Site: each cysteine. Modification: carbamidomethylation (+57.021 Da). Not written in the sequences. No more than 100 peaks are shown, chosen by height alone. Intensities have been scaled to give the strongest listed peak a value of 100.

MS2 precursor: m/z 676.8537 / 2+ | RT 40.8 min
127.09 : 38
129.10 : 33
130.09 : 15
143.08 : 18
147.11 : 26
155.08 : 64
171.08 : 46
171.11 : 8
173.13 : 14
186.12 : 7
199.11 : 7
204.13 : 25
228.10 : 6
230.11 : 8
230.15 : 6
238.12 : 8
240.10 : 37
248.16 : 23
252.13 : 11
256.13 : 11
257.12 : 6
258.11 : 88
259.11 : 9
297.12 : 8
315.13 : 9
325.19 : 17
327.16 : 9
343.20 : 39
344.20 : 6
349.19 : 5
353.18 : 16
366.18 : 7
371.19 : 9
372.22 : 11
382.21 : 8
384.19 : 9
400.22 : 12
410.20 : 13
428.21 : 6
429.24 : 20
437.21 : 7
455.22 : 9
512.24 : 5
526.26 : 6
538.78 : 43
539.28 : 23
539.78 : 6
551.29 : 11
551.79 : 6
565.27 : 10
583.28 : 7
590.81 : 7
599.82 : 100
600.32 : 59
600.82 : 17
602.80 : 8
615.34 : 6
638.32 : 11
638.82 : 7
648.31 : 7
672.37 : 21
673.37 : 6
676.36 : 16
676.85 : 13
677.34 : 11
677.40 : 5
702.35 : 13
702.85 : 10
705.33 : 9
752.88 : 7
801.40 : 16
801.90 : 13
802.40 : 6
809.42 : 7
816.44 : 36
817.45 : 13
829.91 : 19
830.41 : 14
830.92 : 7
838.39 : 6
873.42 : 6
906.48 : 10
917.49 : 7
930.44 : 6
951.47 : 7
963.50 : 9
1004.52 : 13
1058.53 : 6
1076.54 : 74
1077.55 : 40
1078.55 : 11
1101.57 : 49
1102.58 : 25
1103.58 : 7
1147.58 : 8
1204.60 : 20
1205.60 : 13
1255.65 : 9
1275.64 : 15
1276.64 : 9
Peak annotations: 147.11 is y1 | 248.16 is y2 | 816.44 is y8 | 917.49 is y9 | 1004.52 is y10 | 1101.57 is y11 | 551.29 is y11^2+ | 599.82 is y12^2+ | 1255.65 is y13 | 155.08 is b2 | 252.13 is b3 | 349.19 is b4 | 129.10 is y1-H2O | 130.09 is y1-NH3 | 230.15 is y2-H2O | 590.81 is y12-H2O^2+ | 127.09 is a2 | 676.85 is precursor^2+ | 230.11 is internal ASA | 343.20 is internal ASAI | 344.20 is internal ASAI 13C | 551.79 is y11^2+ 13C | 600.32 is y12^2+ 13C | 600.82 is y12^2+ 13C2 | 817.45 is y8 13C | 1102.58 is y11 13C | 1103.58 is y11 13C2
Suggested sequence: PGPPSTPEASAITK
Confidence: confident, 99%
Modifications: none; Formula: C59H97N15O21; Calculated monoisotopic mass: 1351.6983 Da; Precursor mass error: -4.1 ppm; Taxon: Mus musculus

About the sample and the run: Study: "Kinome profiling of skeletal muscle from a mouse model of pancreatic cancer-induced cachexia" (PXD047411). Sample: Mus musculus. Sample conditions: strain: C57BL/6J; material: quadriceps muscle; extract: multiplexed kinase inhibitor bead enrichment. Proteolytic enzyme: trypsin. How were the spectra acquired? On Q Exactive HF, using HCD.